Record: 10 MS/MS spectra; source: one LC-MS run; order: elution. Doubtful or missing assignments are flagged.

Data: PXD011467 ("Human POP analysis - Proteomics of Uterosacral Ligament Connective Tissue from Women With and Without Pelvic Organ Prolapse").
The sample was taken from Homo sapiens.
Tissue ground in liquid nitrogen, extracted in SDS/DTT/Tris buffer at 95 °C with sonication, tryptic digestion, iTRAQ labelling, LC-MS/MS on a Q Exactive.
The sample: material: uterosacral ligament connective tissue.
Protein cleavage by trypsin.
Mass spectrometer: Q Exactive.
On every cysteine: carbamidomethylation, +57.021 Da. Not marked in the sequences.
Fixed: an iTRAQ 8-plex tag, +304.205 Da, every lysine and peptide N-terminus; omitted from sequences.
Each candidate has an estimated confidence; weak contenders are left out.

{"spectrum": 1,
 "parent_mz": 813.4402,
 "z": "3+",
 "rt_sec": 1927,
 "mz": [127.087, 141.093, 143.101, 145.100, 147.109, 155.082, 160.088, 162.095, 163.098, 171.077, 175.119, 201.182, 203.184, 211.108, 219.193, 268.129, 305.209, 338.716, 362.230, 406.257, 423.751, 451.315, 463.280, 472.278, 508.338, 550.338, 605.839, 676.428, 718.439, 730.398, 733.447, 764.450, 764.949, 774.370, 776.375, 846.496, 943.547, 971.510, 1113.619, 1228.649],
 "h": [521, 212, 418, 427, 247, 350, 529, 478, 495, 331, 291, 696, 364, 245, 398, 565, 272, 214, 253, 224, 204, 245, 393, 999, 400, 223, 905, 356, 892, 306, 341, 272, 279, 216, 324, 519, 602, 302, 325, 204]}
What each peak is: 451.315 (y1 +K); 508.338 (y2 +G); 676.428 (y4 +PA); 338.716 (y4++); 733.447 (y5 +G); 846.496 (y6 +P[Oxidation]); 423.751 (y6++); 943.547 (y7 +P); 472.278 (y7++); 1113.619 (y9 +P[Oxidation]G); 605.839 (y10++ +P); 406.257 (b1 +T); 463.280 (b2 +G); 730.398 (b5 +PP[Oxidation]G); 971.510 (b8 +PSG); 1228.649 (b11 +ISG); 127.087 (int GP-CO); 155.082 (int GP); 171.077 (int P[Oxidation]G); 211.108 (int PP[Oxidation]); 268.129 (int GPP[Oxidation]); 305.209 (intact tag)
Rank 1: TGPP[Oxidation]GPSGISGPP[Oxidation]GPP[Oxidation]GPAGK
Confidence in the match: 70%
Close rivals: another sequence or form (prob. 30%)

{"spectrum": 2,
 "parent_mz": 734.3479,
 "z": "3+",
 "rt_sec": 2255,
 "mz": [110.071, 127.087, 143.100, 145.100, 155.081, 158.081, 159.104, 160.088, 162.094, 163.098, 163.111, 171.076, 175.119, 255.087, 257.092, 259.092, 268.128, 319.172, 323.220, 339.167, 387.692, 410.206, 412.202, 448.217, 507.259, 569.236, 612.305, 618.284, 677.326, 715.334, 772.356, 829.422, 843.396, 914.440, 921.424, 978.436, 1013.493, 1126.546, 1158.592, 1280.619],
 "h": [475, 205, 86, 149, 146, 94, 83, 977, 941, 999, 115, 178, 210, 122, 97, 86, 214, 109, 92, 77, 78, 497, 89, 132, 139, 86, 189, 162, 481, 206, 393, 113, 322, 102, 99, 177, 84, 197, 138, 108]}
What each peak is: 175.119 (y1 +R); 319.172 (y3 +SG); 160.088 (y3++); 448.217 (y4 +E); 618.284 (y6 +P[Oxidation]G); 715.334 (y7 +P); 772.356 (y8 +G); 843.396 (y9 +A); 1013.493 (y11 +GL); 507.259 (y11++); 1126.546 (y12 +P[Oxidation]); 268.128 (int GPP[Oxidation]); 339.167 (int AGPP[Oxidation])
Rank 1: GP[Oxidation]P[Oxidation]GP[Oxidation]M[Oxidation]GP[Oxidation]P[Oxidation]GLAGPP[Oxidation]GESGR
Confidence in the match: 35%
Close rivals: another sequence or form (prob. 65%)

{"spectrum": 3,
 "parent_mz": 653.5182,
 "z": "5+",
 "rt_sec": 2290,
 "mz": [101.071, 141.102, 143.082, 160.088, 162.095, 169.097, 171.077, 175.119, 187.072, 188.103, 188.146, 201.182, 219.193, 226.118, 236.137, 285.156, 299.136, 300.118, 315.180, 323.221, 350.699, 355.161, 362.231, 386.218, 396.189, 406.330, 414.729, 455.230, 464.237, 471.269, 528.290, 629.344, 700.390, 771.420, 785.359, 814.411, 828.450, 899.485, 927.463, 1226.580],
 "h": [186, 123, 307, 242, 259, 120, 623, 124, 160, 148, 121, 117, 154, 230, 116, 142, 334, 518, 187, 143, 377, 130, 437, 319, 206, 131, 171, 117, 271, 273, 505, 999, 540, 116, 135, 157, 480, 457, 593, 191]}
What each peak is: 175.119 (y1 +R); 471.269 (y5); 236.137 (y5++); 528.290 (y6 +G); 814.411 (y9 +GQT); 927.463 (y10 +P[Oxidation]); 464.237 (y10++); 1226.580 (y13 +P[Oxidation]GE); 362.231 (b1 +G); 629.344 (b4 +PP[Oxidation]G); 700.390 (b5 +A); 771.420 (b6 +A); 828.450 (b7 +G); 899.485 (b8 +A); 455.230 (y10-H2O++); 141.102 (int PA-CO); 143.082 (int AA); 169.097 (int PA); 171.077 (int P[Oxidation]G); 187.072 (int GE); 226.118 (int PQ); 299.136 (int P[Oxidation]GQ); 300.118 (int GEP[Oxidation]); 355.161 (int PAGE); 396.189 (int P[Oxidation]GPQ); 101.071 (imm. Q)
Rank 1: GPP[Oxidation]GAAGAP[Oxidation]GPQGFQGPAGEP[Oxidation]GEP[Oxidation]GQTGPAGAR
Confidence in the match: 30%
Close rivals: another sequence or form (prob. 70%)

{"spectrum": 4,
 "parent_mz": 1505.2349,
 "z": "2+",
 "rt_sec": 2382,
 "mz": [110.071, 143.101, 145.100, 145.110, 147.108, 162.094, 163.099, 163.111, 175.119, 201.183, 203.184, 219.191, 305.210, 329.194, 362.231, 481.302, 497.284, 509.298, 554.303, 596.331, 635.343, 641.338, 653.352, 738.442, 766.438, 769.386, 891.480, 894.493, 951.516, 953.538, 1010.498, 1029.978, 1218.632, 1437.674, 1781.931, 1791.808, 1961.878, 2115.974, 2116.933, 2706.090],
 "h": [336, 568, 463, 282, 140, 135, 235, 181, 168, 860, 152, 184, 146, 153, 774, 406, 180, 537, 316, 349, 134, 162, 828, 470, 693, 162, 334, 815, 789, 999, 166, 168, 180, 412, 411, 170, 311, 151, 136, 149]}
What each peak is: 175.119 (y1 +R); 329.194 (y3 +GP); 497.284 (y5 +PA); 554.303 (y6 +G); 641.338 (y7 +S); 769.386 (y9 +GA); 1010.498 (y12 +GPS); 1437.674 (y16); 1791.808 (y20); 1961.878 (y22 +P[Oxidation]G); 1029.978 (y23++ +P); 2115.974 (y24 +G); 362.231 (b1 +G); 509.298 (b2 +F); 596.331 (b3 +S); 653.352 (b4 +G); 766.438 (b5 +L); 894.493 (b6 +Q); 951.516 (b7 +G); 1218.632 (b10 +PP[Oxidation]G); 635.343 (b4-H2O); 481.302 (a2); 738.442 (a5); 305.210 (intact tag)
Rank 1: GFSGLQGPP[Oxidation]GPP[Oxidation]GSP[Oxidation]GEQGPSGASGPAGPR
Confidence in the match: 65%
Close rivals: another sequence or form (prob. 35%)

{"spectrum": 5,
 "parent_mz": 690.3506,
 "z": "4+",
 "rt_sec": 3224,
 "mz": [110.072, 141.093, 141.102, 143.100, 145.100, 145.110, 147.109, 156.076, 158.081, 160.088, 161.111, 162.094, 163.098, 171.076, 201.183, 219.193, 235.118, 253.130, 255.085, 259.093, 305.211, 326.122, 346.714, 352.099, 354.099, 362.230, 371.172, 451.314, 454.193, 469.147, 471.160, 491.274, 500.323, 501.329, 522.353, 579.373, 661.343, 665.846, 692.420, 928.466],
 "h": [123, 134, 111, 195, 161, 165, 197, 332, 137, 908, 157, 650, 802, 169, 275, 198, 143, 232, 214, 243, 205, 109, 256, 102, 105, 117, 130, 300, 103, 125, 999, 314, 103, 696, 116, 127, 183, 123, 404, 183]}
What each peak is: 451.314 (y1 +K); 522.353 (y2 +A); 579.373 (y3 +G); 692.420 (y4 +P[Oxidation]); 346.714 (y4++); 665.846 (y11++); 362.230 (b1 +G); 491.274 (b2 +E); 661.343 (b4 +P[Oxidation]G); 928.466 (b7 +PP[Oxidation]G); 454.193 (int PP[Oxidation]GAD); 305.211 (intact tag)
Rank 1: GEP[Oxidation]GPP[Oxidation]GPAGFAGPP[Oxidation]GADGQP[Oxidation]GAK
Confidence in the match: 35%
Close rivals: another sequence or form (prob. 65%)

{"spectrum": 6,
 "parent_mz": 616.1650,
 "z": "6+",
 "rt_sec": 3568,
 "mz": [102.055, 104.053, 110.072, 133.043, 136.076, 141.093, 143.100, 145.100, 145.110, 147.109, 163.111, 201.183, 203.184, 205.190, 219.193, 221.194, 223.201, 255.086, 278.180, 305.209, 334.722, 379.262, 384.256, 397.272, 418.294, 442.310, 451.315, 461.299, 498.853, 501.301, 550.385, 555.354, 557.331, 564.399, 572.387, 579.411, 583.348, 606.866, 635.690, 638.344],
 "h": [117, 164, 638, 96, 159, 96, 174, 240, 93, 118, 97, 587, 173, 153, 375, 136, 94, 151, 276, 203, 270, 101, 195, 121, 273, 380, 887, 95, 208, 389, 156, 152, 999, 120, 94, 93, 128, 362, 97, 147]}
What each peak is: 451.315 (y1 +K); 442.310 (y2++ +K); 498.853 (y3++ +L); 572.387 (y4++ +F); 418.294 (b1 +L); 557.331 (b7++); 606.866 (b8++ +V); 102.055 (imm. E); 104.053 (imm. M); 110.072 (imm. H); 133.043 (imm. C(cam)); 305.209 (intact tag)
Rank 1: LVRPEVDVMCTAFHDNEETFLKK as its M+1 isotope
Confidence in the match: 45%
Close rivals: LVRPEVDVMCTAFHDN[Deamidated]EETFLKK (prob. 35%); another sequence or form (prob. 20%)
The 1 Da shift has two readings: isotope or deamidation.

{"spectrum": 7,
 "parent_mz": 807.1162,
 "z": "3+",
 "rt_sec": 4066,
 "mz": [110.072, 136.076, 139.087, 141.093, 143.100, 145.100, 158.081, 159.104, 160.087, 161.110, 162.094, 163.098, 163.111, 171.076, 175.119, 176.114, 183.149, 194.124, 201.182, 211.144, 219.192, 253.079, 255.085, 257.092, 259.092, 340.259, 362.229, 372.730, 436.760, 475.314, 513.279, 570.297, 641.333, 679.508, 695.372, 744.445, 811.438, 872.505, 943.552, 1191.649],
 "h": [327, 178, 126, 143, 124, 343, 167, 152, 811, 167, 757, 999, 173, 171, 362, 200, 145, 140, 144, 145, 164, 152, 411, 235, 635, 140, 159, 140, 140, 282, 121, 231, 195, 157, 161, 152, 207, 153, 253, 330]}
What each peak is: 175.119 (y1 +R); 513.279 (y5); 570.297 (y6 +G); 641.333 (y7 +A); 811.438 (y9 +GI); 1191.649 (y13); 362.229 (b1 +G); 475.314 (b2 +L); 744.445 (b5 +P[Oxidation]GV); 872.505 (b7 +AG); 943.552 (b8 +A)
Rank 1: GLP[Oxidation]GVAGAVGEP[Oxidation]GPLGIAGPP[Oxidation]GAR
Confidence in the match: 35%
Close rivals: another sequence or form (prob. 65%)

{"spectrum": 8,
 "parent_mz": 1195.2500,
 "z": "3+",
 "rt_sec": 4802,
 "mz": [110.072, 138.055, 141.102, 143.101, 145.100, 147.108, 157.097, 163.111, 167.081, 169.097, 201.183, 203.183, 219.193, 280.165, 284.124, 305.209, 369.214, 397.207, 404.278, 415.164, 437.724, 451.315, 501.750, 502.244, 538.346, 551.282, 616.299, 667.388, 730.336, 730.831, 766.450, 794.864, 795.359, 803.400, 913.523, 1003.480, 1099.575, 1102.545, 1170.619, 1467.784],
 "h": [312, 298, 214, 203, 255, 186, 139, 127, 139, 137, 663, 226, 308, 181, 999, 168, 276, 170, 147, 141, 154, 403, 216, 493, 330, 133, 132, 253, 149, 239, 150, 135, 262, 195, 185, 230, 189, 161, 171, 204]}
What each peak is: -
Rank 1: no reliable match

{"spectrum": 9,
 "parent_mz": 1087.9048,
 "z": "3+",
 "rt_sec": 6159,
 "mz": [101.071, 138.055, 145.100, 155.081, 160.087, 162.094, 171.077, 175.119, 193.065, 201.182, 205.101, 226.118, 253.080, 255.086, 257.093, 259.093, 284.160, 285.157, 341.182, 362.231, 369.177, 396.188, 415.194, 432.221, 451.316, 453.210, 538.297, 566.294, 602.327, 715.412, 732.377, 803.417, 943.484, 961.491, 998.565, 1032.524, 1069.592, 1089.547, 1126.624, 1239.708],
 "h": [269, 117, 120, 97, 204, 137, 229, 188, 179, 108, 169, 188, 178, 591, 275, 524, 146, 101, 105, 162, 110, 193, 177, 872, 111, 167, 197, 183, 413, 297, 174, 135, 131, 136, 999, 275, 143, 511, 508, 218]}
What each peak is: 175.119 (y1 +R); 160.087 (y3++ +GS); 432.221 (y4 +P[Oxidation]); 602.327 (y6 +GL); 715.412 (y7 +L); 998.565 (y10 +P[Oxidation]GI); 1069.592 (y11 +A); 1126.624 (y12 +G); 1239.708 (y13 +L); 362.231 (b1 +G); 732.377 (b5); 803.417 (b6 +A); 961.491 (b8 +GT); 1032.524 (b9 +A); 1089.547 (b10 +G); 415.194 (y4-NH3); 943.484 (b8-H2O); 155.081 (int GP); 171.077 (int P[Oxidation]G); 226.118 (int PQ); 284.160 (int P[Oxidation]GI); 341.182 (int GLP[Oxidation]G); 369.177 (int PP[Oxidation]GT); 396.188 (int P[Oxidation]GPQ); 453.210 (int P[Oxidation]GPQG); 566.294 (int P[Oxidation]GPQGL); 101.071 (imm. Q)
Rank 1: GPSGEAGTAGPP[Oxidation]GTP[Oxidation]GPQGLLGAP[Oxidation]GILGLP[Oxidation]GSR
Confidence in the match: 30%
Close rivals: another sequence or form (prob. 70%)

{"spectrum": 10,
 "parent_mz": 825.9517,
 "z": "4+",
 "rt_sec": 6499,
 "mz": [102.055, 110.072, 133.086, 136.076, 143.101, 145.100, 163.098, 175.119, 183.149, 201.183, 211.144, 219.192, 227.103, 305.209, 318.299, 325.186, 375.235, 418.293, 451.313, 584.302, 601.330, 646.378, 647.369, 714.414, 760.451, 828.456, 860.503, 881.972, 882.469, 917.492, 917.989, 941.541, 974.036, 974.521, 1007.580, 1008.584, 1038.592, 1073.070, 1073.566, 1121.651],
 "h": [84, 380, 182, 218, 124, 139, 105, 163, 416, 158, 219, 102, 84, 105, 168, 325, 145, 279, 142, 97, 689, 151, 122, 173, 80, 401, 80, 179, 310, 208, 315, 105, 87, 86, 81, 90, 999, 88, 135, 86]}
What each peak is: 175.119 (y1 +R); 375.235 (y3 +SL); 601.330 (y5 +PE); 714.414 (y6 +L); 828.456 (y7 +N); 941.541 (y8 +L); 1038.592 (y9 +P); 418.293 (b1 +L); 646.378 (b3 +NN); 1007.580 (b6 +LTF); 881.972 (b12++); 917.492 (b13++ +A); 974.036 (b14++ +L); 584.302 (y5-NH3); 1073.070 (b16-H2O++); 1073.566 (b16-NH3++); 183.149 (int PL-CO); 211.144 (int PL); 227.103 (int PE); 325.186 (int PLN); 102.055 (imm. E); 110.072 (imm. H); 136.076 (imm. Y); 882.469 (b12++ M+1); 917.989 (b13++ M+1); 1008.584 (b6 M+1)
Rank 1: LNNLTFLYLDHNALESVPLNLPESLR as its M+1 isotope
Confidence in the match: 60%
Close rivals: LNN[Deamidated]LTFLYLDHNALESVPLNLPESLR (prob. 15%); LN[Deamidated]NLTFLYLDHNALESVPLNLPESLR (prob. 10%); another sequence or form (prob. 15%)